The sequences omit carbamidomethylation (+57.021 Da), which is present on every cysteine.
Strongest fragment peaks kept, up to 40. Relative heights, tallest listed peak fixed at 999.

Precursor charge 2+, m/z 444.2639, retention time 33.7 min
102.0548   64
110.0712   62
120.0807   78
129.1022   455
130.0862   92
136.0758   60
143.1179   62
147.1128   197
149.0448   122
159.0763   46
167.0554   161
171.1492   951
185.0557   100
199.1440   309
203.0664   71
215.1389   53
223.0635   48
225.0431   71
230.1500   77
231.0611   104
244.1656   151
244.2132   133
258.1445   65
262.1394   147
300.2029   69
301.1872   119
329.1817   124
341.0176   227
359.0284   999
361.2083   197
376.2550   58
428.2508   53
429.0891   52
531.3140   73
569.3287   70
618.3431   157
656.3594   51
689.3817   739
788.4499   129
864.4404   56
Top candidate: VVASGIVDK, probability 99%
Modifications: none
Chemical formula: C39H70N10O13
Calculated mass: 886.5124 Da
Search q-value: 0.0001
Peak assignments: 129.1022: y1-18, 130.0862: y1-17, 147.1128: y1, 159.0763: internal AS, 171.1492: a2, 199.1440: b2, 258.1445: internal VAS, 262.1394: y2, 329.1817: internal ASGI, 361.2083: y3, 531.3140: y5, 618.3431: y6, 689.3817: y7, 788.4499: y8

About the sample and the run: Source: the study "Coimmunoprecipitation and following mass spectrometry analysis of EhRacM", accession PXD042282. This sample is of Entamoeba histolytica HM-1:IMSS origin. The study asks which proteins bind the Rho small GTPase EhRacM, a negative regulator of macropinocytosis in Entamoeba histolytica. HA-tagged EhRacM and an empty HA vector (mock) were expressed in trophozoites, crosslinked, and immunoprecipitated with anti-HA. Three independent co-IP pairs were analysed by shotgun proteomics. Experimental condition: strain: HM-1:IMSS; material: trophozoites; genotype: empty vector (pEhEx-HA mock); treatment: DSP crosslinking; medium: BIS medium; extract: anti-HA co-immunoprecipitation eluate. The sample was digested using trypsin. For these measurements the instrument was Orbitrap Fusion Lumos.